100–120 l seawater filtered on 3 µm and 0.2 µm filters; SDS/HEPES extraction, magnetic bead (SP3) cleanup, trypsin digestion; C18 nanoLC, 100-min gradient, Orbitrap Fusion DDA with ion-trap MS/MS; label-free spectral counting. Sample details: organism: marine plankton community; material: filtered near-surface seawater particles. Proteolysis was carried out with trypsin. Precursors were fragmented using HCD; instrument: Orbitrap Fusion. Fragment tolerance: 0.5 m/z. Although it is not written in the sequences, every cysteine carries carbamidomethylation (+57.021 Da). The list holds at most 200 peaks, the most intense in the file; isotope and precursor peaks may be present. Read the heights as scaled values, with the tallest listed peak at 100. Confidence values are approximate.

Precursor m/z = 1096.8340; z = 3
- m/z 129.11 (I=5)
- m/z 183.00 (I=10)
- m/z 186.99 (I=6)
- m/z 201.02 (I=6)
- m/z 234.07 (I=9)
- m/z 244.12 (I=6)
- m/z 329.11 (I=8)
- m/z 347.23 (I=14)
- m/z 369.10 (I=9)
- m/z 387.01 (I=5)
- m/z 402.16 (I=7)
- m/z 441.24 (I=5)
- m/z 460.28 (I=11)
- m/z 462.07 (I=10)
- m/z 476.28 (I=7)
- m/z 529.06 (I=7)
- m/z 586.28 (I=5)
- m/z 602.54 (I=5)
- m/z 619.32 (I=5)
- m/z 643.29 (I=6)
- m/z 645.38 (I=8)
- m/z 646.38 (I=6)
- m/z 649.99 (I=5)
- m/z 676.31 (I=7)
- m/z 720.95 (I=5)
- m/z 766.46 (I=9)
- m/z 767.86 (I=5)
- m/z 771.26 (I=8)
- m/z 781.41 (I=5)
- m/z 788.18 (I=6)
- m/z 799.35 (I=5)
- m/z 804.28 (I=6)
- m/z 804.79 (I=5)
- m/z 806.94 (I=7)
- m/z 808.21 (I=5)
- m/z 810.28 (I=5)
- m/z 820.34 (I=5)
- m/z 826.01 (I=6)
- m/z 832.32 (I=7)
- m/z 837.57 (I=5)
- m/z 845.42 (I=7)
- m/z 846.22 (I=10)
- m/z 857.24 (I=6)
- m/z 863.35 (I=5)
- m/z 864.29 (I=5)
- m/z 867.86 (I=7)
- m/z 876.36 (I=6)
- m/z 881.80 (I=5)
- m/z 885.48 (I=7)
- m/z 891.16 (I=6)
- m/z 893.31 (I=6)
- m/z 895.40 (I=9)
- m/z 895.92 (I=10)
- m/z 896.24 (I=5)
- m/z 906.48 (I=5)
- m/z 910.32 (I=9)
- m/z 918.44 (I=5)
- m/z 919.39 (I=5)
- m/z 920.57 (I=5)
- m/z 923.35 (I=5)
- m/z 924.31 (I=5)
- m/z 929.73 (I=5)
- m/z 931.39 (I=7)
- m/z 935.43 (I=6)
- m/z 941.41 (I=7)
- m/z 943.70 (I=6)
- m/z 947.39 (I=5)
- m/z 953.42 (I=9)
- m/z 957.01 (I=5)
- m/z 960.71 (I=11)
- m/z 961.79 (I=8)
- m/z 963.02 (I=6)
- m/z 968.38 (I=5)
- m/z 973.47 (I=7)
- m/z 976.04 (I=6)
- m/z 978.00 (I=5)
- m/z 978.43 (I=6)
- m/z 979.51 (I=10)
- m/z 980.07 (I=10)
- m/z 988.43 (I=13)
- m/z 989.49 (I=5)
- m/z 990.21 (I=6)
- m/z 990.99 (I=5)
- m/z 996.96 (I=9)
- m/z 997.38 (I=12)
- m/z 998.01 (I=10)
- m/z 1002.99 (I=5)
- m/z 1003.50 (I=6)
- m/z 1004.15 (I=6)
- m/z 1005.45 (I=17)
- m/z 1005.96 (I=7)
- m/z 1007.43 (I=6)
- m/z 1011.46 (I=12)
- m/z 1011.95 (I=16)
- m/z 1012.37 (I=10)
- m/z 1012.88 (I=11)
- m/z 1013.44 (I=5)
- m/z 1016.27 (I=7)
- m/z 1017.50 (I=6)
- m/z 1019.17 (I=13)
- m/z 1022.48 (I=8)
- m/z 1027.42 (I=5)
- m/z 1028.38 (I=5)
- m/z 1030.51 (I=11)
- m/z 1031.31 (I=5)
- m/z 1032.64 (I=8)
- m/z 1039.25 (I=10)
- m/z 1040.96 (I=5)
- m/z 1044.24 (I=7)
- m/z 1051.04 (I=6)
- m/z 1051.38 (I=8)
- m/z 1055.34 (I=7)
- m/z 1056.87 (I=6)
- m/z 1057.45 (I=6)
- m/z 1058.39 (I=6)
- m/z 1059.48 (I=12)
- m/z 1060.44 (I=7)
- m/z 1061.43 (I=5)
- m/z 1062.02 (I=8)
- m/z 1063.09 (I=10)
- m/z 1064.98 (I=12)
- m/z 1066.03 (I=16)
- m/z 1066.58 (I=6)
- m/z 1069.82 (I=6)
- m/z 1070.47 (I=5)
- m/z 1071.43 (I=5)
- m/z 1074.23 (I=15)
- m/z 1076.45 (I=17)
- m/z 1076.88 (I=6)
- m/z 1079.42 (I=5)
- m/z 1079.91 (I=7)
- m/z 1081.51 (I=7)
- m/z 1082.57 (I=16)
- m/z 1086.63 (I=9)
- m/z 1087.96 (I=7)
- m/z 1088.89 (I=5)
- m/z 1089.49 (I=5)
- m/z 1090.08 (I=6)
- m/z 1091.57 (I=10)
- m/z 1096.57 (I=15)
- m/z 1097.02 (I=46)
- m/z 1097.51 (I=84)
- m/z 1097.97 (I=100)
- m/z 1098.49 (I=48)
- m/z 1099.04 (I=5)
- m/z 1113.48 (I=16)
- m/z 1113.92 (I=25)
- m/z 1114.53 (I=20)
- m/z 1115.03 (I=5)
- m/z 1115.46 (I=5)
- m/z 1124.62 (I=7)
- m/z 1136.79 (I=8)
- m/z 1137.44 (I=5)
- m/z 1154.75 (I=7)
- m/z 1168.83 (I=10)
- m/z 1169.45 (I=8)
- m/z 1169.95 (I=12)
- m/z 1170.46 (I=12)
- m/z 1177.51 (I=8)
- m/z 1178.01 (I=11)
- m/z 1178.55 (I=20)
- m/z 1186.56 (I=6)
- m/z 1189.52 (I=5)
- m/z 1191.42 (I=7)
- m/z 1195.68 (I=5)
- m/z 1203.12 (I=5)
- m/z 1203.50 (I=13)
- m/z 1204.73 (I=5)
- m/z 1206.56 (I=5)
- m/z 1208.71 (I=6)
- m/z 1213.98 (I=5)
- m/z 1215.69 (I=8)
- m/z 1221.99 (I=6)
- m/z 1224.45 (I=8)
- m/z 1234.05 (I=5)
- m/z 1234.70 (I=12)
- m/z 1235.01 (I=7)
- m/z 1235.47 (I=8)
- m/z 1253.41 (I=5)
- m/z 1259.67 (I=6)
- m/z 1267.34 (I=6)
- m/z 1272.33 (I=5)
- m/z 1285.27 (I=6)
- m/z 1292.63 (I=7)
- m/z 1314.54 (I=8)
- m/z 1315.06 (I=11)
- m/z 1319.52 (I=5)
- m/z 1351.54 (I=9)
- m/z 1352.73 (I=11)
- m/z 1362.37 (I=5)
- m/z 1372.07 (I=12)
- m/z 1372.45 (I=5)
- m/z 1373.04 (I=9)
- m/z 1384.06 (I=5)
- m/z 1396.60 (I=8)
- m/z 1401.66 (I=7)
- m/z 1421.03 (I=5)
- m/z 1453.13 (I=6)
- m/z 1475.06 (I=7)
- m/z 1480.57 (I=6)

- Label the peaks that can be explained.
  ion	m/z
y2+	234.07
y3+	347.23
y4+	460.28
y10+	1022.48
y11+	1079.42
y19++	895.92
y21++	1011.95
y23++	1113.92
y25++	1234.05
y26++	1314.54
y27++	1372.07
b2+	201.02
b4+	387.01
b11+	1267.34
b18++	998.01
b7-H2O+	804.28
b23++ or y24++	1177.51
y15+ or b12-NH3+	1351.54

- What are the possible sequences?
  EAEGCDCLQGFTMTHSLGGGTGSGM[Oxidation]GTLLISK - very strong

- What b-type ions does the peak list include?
  b2, b4, b11 and b18.